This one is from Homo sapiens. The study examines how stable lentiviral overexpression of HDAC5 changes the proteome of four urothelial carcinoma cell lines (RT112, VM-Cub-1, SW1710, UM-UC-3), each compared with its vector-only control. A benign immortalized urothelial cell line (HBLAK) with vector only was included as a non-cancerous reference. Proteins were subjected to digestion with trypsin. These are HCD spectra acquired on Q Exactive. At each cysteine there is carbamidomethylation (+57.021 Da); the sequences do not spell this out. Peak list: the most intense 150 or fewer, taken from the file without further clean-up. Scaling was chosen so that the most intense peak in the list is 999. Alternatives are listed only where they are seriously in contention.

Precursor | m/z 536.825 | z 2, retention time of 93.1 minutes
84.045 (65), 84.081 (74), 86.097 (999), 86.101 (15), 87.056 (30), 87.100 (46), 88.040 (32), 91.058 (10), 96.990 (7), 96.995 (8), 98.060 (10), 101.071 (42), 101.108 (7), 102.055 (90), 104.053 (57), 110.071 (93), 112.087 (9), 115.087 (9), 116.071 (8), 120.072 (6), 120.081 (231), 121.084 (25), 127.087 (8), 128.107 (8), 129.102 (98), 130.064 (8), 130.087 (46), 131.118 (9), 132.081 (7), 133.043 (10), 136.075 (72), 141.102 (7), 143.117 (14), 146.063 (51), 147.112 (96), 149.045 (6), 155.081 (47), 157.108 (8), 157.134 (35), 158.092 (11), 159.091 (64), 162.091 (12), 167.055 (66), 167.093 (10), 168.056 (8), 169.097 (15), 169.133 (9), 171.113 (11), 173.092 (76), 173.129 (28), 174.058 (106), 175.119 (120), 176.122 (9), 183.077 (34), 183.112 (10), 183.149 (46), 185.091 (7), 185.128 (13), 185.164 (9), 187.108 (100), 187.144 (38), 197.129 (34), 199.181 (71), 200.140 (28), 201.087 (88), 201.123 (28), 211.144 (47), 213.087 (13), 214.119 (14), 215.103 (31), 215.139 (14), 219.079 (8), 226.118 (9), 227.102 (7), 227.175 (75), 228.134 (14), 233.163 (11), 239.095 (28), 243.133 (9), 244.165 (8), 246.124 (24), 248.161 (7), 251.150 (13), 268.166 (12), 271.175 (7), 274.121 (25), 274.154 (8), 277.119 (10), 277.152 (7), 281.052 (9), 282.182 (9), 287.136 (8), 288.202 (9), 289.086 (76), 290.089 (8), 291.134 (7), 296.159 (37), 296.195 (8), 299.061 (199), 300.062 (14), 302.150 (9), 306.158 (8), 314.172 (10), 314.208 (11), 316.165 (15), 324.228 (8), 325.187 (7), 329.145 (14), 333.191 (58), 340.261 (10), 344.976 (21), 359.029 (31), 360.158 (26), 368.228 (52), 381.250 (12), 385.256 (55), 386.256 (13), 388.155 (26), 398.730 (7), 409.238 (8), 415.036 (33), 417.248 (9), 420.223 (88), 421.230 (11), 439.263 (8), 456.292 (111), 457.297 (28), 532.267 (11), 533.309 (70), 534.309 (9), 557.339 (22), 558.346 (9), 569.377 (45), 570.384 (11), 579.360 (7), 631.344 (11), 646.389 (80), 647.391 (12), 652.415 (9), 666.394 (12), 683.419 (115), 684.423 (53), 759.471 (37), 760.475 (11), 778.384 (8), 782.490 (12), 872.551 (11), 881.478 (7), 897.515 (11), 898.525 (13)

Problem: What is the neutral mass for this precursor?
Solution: 1071.635 Da. Working: subtract the proton mass 1.00728 from the m/z, then multiply by 2.

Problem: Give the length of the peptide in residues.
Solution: Number of residues: 9.

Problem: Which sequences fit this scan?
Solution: EALLLLSWK
Assignment confidence: 99%

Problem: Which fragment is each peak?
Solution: imm(L/I) at 86.10; y1-18 at 129.10; y1 at 147.11; a1 at 102.06; b2 at 201.09; y3 at 420.22; y5 at 646.39; a2 at 173.09; imm(K-17) at 84.08; y4 at 533.31; imm(E-18) at 84.05; imm(W) at 159.09; y2 at 333.19; imm(L/I) isotope at 87.10; y1-17 at 130.09; b3-18 at 296.16; y6 at 759.47; b2-18 at 183.08; y2-17 at 316.17; y5 isotope at 647.39; internal LLS at 314.21; y7 at 872.55; y3 isotope at 421.23; y6 isotope at 760.48; internal LLL at 340.26; b3 at 314.17; y4 isotope at 534.31; internal LLS-18 at 296.20; imm(K) at 101.11

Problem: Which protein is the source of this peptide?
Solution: Dipeptidyl peptidase 9 (DPP9, Q86TI2), residues 98 to 106.

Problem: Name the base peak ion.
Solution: The peak at m/z 86.097 is imm(L/I): the immonium ion of leucine or isoleucine.

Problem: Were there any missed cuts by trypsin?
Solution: Zero missed sites.